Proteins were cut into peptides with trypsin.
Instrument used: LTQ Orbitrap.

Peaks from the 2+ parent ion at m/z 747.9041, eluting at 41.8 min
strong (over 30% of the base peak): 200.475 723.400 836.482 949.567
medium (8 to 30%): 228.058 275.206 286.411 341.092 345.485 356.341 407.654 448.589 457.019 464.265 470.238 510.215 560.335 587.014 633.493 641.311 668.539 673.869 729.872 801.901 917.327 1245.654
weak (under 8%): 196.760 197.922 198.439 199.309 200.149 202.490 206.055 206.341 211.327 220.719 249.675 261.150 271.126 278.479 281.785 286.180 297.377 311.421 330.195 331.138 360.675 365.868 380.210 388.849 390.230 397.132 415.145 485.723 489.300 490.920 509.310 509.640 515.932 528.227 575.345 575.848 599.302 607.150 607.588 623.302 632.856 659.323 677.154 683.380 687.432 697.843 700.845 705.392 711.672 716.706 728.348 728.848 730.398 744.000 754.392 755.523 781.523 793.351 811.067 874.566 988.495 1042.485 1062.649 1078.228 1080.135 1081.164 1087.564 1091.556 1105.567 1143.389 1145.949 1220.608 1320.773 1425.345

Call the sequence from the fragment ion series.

The precursor has m/z 747.9041 and charge 2+, which gives a neutral mass of 1493.794 Da.

y series read C-terminus first; origin at water plus a proton (19.018):
y2 275.206: +256.188 = maybe K + K
y3 390.230: +115.024 = D
y4 489.300: +99.070 = V
y5 560.335: +71.035 = A
y6 723.400: +163.065 = Y
y7 836.482: +113.082 = L/I
y8 949.567: +113.085 = L/I
y9 1062.649: +113.082 = L/I
Subtracting the last y ion from MH+: 432.15 = unidentified residues

b ions, from the N-terminus, starting at a proton (1.007):
b? 659.323: +658.316 = unidentified residues
b? 1105.567: +446.244 = unidentified residues
b? 1220.608: +115.041 = D
From the end of the b ladder to the whole peptide (MH+, less water): 256.18 = maybe K + K

Together the steps give (432.15 Da)LLLYAVD(256.188 Da), with each open stretch written as its mass. Each L may be isoleucine.

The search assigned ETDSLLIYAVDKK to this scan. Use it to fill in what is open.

432.15: ETDS, 432.149 by calculation
256.188: KK, 256.190 by calculation
Total: 1493.798 Da calculated, 1493.794 Da from the precursor.

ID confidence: very strong
Fragment assignments:
| m/z | ion |
|---|---|
| 275.21 | y2 |
| 390.23 | y3 |
| 415.15 | b4-H2O |
| 489.30 | y4 |
| 528.23 | b5-H2O |
| 560.34 | y5 |
| 575.35 | y10^2+ |
| 575.85 | y10^2+ M+1 |
| 632.86 | y11^2+ |
| 641.31 | b6-H2O |
| 659.32 | b6 |
| 683.38 | y12^2+ |
| 705.39 | y6-H2O |
| 723.40 | y6 |
| 754.39 | b7-H2O |
| 836.48 | y7 |
| 949.57 | y8 |
| 988.50 | b9-H2O |
| 1062.65 | y9 |
| 1087.56 | b10-H2O |
| 1105.57 | b10 |
| 1220.61 | b11 |